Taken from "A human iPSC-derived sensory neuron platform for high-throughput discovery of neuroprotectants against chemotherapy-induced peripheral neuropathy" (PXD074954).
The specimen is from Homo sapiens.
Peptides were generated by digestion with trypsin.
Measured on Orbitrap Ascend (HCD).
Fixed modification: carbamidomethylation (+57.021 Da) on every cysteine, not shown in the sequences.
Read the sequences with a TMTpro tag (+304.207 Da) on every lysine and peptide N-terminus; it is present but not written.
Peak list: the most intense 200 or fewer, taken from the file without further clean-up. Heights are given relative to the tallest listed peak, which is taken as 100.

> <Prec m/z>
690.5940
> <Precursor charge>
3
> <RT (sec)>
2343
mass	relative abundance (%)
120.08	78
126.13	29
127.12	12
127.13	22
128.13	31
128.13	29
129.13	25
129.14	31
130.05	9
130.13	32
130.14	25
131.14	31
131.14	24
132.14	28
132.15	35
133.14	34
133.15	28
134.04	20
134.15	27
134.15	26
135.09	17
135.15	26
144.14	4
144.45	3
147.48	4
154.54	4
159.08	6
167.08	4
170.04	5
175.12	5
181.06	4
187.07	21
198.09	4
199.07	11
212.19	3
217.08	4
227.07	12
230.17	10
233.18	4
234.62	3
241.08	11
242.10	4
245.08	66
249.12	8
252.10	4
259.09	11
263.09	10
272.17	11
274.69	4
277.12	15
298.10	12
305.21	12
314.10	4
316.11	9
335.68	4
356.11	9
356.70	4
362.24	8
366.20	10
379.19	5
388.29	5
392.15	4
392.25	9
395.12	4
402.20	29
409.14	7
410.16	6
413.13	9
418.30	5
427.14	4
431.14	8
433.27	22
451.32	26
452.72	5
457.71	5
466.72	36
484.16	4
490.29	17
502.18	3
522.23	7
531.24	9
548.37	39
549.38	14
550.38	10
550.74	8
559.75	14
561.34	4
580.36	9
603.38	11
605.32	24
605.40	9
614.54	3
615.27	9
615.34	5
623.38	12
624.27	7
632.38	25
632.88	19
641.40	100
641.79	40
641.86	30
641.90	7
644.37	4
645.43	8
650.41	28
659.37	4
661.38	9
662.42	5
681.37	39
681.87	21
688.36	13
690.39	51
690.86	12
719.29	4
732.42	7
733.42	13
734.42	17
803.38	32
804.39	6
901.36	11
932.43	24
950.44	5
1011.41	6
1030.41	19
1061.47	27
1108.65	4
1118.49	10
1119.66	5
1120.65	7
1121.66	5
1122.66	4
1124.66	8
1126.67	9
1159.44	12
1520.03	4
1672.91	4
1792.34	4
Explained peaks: 263.09: y2+ +ED; 410.16: y3+ +F; 362.24: b1+ +G; 433.27: b2+ +A; 490.29: b3+ +G; 605.32: b4+ +D; 901.36: b6+ +T(ph)D; 1030.41: b7+ +E; 1159.44: b8+ +E; 245.08: y2-H2O+; 392.15: y3-H2O+; 688.36: b5-H3PO4+; 803.38: b6-H3PO4+; 932.43: b7-H3PO4+; 1061.47: b8-H3PO4+; 1118.49: b9-H3PO4+; 298.10: int. EEG-H2O; 316.11: int. EEG; 431.14: int. DEEG; 120.08: immonium F; 305.21: whole tag; 126.13: reporter ion; 127.12: reporter ion; 127.13: reporter ion; 128.13: reporter ion; 128.13: reporter ion; 129.13: reporter ion; 129.14: reporter ion; 130.13: reporter ion; 130.14: reporter ion; 131.14: reporter ion; 131.14: reporter ion; 132.14: reporter ion; 132.15: reporter ion; 133.14: reporter ion; 133.15: reporter ion; 134.15: reporter ion; 134.15: reporter ion; 135.15: reporter ion; 804.39: b6-H3PO4+ M+1
ID: GAGDT(ph)DEEGEEDAFED [high]
Modified residues: phosphorylation on T5; Formula: C74[13C]7H118N17[15N]2O42P; Calculated monoisotopic mass: 2068.7595 Da; Precursor error: +0.3 ppm; Share of listed intensity explained: 46%; Cleavages seen: 9 of 15; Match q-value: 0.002; Cleavage: one end was not made by the enzyme; Order taken from the database: T5-D6, G9-A13, E15-D16